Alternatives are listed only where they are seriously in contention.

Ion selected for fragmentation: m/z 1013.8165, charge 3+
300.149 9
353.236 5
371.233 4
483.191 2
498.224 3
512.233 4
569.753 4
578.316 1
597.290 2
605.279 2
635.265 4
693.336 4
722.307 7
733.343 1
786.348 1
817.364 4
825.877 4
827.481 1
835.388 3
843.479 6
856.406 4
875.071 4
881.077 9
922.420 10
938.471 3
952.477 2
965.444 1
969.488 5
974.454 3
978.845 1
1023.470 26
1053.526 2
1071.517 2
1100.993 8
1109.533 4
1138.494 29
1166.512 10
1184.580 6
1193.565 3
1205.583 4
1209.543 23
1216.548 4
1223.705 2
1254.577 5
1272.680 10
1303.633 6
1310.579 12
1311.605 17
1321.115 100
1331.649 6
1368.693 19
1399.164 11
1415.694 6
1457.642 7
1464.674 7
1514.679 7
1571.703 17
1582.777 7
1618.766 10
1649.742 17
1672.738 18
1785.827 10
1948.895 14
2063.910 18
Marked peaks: 1321.115: y23++ | 1138.494: y9+ | 1023.470: y8+ | 1209.543: y10+ | 1672.738: y15+ | 2063.910: y18+ | 1571.703: y14+ | 1948.895: y17+ | 1310.579: y11+ | 1399.164: y25++ | 1166.512: y20++ | 1785.827: y16+ | 922.420: y7+ | 1100.993: y19++ | 1457.642: y12+ | 1582.777: b15+ | 1514.679: y13+ | 722.307: y5+ | 512.233: y8++ | 693.336: internal-PIVMHD | 569.753: y9++ | 635.265: y4+ | 835.388: y6+ | 605.279: y10++ | 786.348: y14++ | 578.316: internal-PIVMH
Candidate: ELGVPIVMHDYLTGGFTAN[+0.9840]TSLSHYC[+57.0215]R
Match probability: 99%
Modified residues: deamidation on N19 and carbamidomethylation on C26
Elemental formula: C134H203N35O42S2
Matched intensity: 64%
Bonds covered: 19 of 26
Taxon: Arabidopsis thaliana
Precursor neutral mass: 3038.428 Da

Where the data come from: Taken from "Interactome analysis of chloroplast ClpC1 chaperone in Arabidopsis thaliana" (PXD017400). Sample species: Arabidopsis thaliana. Sample conditions: material: rosette leaf, StrepTactin affinity eluate. The proteins were cleaved with trypsin. Spectra were acquired on Q Exactive.